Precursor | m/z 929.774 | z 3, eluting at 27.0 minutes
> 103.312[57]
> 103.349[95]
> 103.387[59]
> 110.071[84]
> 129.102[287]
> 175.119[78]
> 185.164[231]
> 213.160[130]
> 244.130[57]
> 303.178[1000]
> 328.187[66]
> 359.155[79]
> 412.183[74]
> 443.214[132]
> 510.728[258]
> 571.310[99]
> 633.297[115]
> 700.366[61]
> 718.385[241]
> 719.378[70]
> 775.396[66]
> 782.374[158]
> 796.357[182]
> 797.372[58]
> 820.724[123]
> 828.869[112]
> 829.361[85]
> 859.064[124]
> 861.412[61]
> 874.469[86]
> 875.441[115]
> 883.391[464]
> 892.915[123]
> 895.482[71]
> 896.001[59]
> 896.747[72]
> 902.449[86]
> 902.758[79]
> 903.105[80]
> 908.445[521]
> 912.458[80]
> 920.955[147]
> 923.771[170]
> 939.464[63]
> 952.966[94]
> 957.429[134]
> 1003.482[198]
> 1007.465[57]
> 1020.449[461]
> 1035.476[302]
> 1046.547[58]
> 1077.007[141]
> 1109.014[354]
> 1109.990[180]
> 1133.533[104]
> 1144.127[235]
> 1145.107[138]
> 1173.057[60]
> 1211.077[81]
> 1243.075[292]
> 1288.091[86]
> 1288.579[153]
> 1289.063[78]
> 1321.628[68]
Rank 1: VLDDKFGVEKGM(ox)MSTIHSYTNDQR
Confidence in the match: 0.55
Other possibilities: VLDDKFGVEKGMM(ox)STIHSYTNDQR 0.45
Observed mass: 2786.300 Da
Marked peaks, taking the likeliest candidate: 110.071 immonium H; 175.119 y1; 185.164 a2; 213.160 b2; 244.130 internal-DK; 303.178 y2; 328.187 b3; 359.155 internal-DDK; 443.214 b4; 510.728 y8(2+); 571.310 b5; 633.297 y5; 700.366 b6-H2O; 718.385 b6; 775.396 b7; 796.357 y6; 828.869 y14(2+); 859.064 y22(3+); 874.469 b8; 875.441 b16-H2O(2+); 883.391 y7; 892.915 y15(2+); 896.747 y23(3+); 908.445 parent-CH4SO(3+); 923.771 parent-H2O(3+); 952.966 b17(2+); 957.429 y16(2+); 1003.482 y18-CH4SO(2+); 1020.449 y8; 1035.476 y18(2+); 1077.007 y19-CH4SO(2+); 1109.014 y19(2+); 1133.533 y9; 1173.057 y20(2+); 1243.075 b22(2+); 1288.091 y22(2+); 1321.628 y11

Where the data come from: Source organism: Akkermansia muciniphila ATCC BAA-835. Sample details: strain: MucT (ATCC BAA-835); material: cells; medium: basal medium; treatment: vehicle control; time: 12 h. Digestion protease: trypsin. Instrument: Orbitrap Exploris 480 (fragmentation by HCD).